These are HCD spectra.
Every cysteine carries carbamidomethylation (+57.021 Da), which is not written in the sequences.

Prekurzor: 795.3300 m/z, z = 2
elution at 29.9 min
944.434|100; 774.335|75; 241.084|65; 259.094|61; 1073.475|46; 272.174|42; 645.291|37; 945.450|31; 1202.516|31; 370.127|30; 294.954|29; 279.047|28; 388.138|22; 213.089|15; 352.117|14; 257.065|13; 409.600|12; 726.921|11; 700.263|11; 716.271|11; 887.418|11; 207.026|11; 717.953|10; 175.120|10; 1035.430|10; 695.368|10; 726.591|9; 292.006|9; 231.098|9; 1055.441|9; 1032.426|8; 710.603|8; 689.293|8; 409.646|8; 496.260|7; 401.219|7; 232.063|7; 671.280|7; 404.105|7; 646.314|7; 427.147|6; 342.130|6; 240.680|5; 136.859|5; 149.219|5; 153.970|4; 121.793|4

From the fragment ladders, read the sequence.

A precursor at m/z 795.3300 with charge 2+ means a neutral mass of 1588.645 Da.

Series: y; read from: C-terminus; start: water plus a proton (19.018):
y1 175.120: +156.102 = R
y2 272.174: +97.054 = P
y3 401.219: +129.045 = E
y5 645.291: +244.072 = maybe D + E, or M(+15.99) + P; order not shown
y6 774.335: +129.044 = E
y7 887.418: +113.083 = L/I
y8 944.434: +57.016 = G
y9 1073.475: +129.041 = E
y10 1202.516: +129.041 = E
Spacing between the final y ion and MH+: 387.14 = an unread stretch

With a proton (1.007) as the starting point, the b ladder from the N-terminus reads:
b2 259.094: +258.087 = a gap consistent with E + E
b3 388.138: +129.044 = E

From these steps alone: [258.087 Da]EEEGLE[244.072 Da]EPR. L = Leu or Ile.

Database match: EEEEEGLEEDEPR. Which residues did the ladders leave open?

EE weighs 258.085, for the gap of 258.087.
ED weighs 244.070, for the gap of 244.072.
Whole peptide: calculated 1588.638 Da, measured 1588.645.

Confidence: 0.99
Marked peaks:
| m/z | ion |
|---|---|
| 944.43 | y8 |
| 774.34 | y6 |
| 241.08 | b2-H2O |
| 259.09 | b2 |
| 1073.48 | y9 |
| 272.17 | y2 |
| 645.29 | y5 |
| 1202.52 | y10 |
| 370.13 | b3-H2O |
| 388.14 | b3 |
| 887.42 | y7 |
| 175.12 | y1 |
| 231.10 | a2 |
| 401.22 | y3 |
| 342.13 | internal DEP |